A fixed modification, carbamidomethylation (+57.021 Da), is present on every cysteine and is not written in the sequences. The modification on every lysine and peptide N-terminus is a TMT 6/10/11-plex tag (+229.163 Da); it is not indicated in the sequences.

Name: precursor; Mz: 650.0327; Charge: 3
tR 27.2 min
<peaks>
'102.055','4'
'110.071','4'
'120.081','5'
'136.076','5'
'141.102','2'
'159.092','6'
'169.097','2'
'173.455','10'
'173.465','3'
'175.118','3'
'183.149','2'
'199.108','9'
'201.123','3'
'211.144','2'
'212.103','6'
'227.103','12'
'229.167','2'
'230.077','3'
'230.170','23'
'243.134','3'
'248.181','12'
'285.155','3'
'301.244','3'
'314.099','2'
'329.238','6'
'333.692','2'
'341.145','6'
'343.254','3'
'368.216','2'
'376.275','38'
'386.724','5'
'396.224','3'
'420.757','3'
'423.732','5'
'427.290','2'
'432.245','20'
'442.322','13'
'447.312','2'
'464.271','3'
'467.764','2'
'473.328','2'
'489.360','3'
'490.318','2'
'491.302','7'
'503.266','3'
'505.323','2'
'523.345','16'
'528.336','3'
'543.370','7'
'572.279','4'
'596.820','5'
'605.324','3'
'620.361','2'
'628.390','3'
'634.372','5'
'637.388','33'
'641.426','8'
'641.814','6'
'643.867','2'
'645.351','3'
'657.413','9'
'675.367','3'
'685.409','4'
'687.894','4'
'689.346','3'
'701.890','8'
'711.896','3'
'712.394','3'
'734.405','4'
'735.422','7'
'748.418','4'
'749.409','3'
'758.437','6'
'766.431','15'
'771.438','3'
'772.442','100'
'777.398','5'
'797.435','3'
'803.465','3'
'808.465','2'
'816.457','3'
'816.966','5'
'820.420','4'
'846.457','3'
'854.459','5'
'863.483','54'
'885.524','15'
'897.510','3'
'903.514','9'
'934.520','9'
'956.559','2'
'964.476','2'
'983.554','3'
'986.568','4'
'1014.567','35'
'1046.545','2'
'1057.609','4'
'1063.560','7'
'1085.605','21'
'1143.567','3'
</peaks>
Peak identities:
  772.442 b5
  863.483 y5
  376.275 y1
  1014.567 b7
  637.388 y3
  230.170 intact tag
  1085.605 b8
  432.245 y5^2
  523.345 y2
  766.431 y4
  885.524 b6
  442.322 b2
  227.103 int. PE
  657.413 b4
  934.520 y6
  199.108 int. PE-28
  1063.560 y7
  543.370 b3
  341.145 int. PEN
  329.238 b1
  423.732 y5-17^2
  120.081 F immonium
  102.055 E immonium
  748.418 y4-18
  1057.609 a8
  986.568 a7
  846.457 y5-17
  749.409 y4-17
  301.244 a1
  243.134 int. IE
  230.077 int. ND
  467.764 y6^2
  141.102 int. AP-28
  169.097 int. AP
  620.361 y3-17
  1046.545 y7-17
Best match: VLTNDIEAPENFK
P(correct): 0.99
Calculated monoisotopic mass: 1947.0719 Da
Matched intensity: 67%
Species: Homo sapiens
Residues whose order the peaks leave open: none

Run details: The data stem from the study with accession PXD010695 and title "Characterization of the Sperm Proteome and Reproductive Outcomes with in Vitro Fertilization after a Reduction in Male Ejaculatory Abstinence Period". Sample organism: Homo sapiens. Experimental condition: material: sperm from semen; clinical group: normal. Enzyme used for proteolysis: trypsin. The instrument in this experiment was Orbitrap Fusion; ions were fragmented by HCD.